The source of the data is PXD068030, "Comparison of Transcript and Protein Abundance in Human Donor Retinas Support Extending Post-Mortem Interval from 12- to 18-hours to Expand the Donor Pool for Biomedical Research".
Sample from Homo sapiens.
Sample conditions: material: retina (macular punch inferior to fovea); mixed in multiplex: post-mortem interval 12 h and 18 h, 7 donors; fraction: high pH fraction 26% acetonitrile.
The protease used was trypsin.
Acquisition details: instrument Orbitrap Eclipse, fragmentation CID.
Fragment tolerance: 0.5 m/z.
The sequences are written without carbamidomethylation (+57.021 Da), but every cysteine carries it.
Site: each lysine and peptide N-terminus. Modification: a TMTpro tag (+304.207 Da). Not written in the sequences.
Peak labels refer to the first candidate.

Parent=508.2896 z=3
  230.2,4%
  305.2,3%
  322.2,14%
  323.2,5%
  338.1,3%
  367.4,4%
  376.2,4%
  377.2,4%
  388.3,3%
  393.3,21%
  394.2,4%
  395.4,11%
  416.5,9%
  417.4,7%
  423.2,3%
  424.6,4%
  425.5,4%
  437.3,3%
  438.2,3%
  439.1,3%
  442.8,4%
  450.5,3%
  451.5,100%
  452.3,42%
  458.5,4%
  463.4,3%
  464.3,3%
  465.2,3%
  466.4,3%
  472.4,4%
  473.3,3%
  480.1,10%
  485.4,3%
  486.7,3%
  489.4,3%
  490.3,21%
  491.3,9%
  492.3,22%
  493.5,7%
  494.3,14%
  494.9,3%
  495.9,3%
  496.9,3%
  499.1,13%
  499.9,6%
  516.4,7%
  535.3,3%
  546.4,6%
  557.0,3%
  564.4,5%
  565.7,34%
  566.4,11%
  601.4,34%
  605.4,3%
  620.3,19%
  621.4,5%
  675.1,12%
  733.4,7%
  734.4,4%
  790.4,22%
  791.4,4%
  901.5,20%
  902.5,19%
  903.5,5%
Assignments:
565.7 b8++
601.4 b9++
790.4 b5
492.3 y4
393.3 y3
620.3 y5
322.2 y2
675.1 b10++
493.5 y4 isotope
733.4 y6
546.4 b3
621.4 y5 isotope
791.4 b5 isotope
734.4 y6 isotope
367.4 y6++
394.2 y3 isotope
305.2 y2-NH3
489.4 y8++
ID: AGLEDLQVAFR (prob. 99%)
Mods: only the fixed ones | Monoisotopic mass: 1521.8476 Da | From protein: Calmodulin-like protein 5 (CALML5, Q9NZT1) | Location: 78-88 | Stretches of unproven order: A1-L3, E4-D5